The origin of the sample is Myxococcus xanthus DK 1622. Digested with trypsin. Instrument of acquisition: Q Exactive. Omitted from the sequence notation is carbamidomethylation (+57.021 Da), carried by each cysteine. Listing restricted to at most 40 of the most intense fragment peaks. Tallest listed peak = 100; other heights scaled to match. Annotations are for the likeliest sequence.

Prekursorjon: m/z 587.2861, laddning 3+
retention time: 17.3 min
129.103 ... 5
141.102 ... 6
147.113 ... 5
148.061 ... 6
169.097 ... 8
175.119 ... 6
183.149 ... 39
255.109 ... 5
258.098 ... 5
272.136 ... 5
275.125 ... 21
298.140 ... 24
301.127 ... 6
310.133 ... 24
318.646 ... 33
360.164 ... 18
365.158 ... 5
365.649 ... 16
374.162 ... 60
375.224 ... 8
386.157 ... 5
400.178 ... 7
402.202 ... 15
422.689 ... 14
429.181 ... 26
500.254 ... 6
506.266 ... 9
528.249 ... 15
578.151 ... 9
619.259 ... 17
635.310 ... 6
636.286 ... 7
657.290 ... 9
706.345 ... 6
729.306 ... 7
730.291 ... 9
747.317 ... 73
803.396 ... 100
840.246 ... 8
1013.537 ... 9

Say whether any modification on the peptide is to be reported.
No, there is none to report.

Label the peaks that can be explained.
[(147.113, "y1"), (375.224, "y3"), (506.266, "y4"), (635.310, "y5"), (706.345, "y6"), (803.396, "y7"), (402.202, "y7²⁺"), (1013.537, "y9"), (275.125, "b2"), (619.259, "b5"), (310.133, "b5²⁺"), (747.317, "b6"), (374.162, "b6²⁺"), (422.689, "b7²⁺"), (129.103, "y1-H2O"), (386.157, "b3-H2O"), (301.127, "b5-H2O²⁺"), (729.306, "b6-H2O"), (730.291, "b6-NH3"), (365.158, "b6-H2O²⁺"), (365.649, "b6-NH3²⁺"), (141.102, "internal PA-CO"), (169.097, "internal PA"), (298.140, "internal PAE"), (429.181, "internal PAEM"), (528.249, "internal PAEMV"), (657.290, "internal PAEMVE")]

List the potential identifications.
1. HHETNQPIPAEMVEK, near certain, 99%